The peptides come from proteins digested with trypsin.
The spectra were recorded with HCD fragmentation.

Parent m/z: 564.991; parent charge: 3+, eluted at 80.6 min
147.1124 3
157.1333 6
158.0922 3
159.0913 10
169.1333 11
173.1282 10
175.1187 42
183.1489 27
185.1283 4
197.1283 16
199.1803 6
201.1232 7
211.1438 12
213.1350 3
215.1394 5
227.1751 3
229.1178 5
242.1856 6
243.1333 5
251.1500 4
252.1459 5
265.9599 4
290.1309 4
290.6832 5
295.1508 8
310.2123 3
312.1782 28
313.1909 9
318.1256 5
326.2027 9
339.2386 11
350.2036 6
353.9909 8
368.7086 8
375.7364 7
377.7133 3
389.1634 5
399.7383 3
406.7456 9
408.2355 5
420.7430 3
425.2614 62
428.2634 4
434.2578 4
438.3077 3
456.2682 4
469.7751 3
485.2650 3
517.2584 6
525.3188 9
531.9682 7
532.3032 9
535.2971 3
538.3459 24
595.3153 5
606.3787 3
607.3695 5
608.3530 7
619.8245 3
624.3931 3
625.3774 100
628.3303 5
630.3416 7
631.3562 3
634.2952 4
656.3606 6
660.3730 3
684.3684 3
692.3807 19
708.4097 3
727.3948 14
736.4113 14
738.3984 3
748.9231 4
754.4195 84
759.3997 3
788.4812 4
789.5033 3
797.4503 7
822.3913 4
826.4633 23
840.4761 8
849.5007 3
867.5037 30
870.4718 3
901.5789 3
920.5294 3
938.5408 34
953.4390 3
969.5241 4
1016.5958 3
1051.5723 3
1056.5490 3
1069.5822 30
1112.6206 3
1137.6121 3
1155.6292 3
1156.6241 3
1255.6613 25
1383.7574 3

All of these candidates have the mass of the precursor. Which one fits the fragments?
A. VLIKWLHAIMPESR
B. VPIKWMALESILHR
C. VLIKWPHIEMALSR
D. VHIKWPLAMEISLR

B. Ion types: b and y; matched: 3 for A, 26 for B, 3 for C and 2 for D.

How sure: 99%
Explained peaks: y1 (175.1187), y2 (312.1782), y3 (425.2614), y3++ (213.1350), y4 (538.3459), y5 (625.3774), y5++ (313.1909), y6 (754.4195), y6++ (377.7133), y7 (867.5037), y7++ (434.2578), y8 (938.5408), y8++ (469.7751), y9 (1069.5822), y9++ (535.2971), y10 (1255.6613), y10++ (628.3303), y11 (1383.7574), y11++ (692.3807), y12++ (748.9231), y13++ (797.4503), y13+++ (531.9682), b2 (197.1283), b3 (310.2123), b4 (438.3077), b7 (826.4633), b10 (1155.6292), y1-NH3 (158.0922), y2-NH3 (295.1508), y3-NH3 (408.2355), y5-NH3 (608.3530), y6-H2O (736.4113), y6-H2O++ (368.7086), y7-H2O (849.5007), y8-H2O (920.5294), y10-NH3++ (619.8245), b4-NH3++ (211.1438), b5-H2O (606.3787), b6-NH3 (738.3984), b9-NH3 (1051.5723), b10-H2O (1137.6121), a2 (169.1333), int AL-CO (157.1333), int SI-CO (173.1282), int AL (185.1283), int IL-CO (199.1803), int SI (201.1232), int LE-CO (215.1394), int IL (227.1751), int IK (242.1856), int LE (243.1333), int LH (251.1500), int WM-CO (290.1309), int WM (318.1256), int PIK (339.2386), int WMA (389.1634), int IKW (428.2634), int KWMA (517.2584), int PIKW (525.3188), int PIKWM (656.3606), int PIKWMA (727.3948), immonium W (159.0913), y13+++ isotope (532.3032), b10 isotope (1156.6241)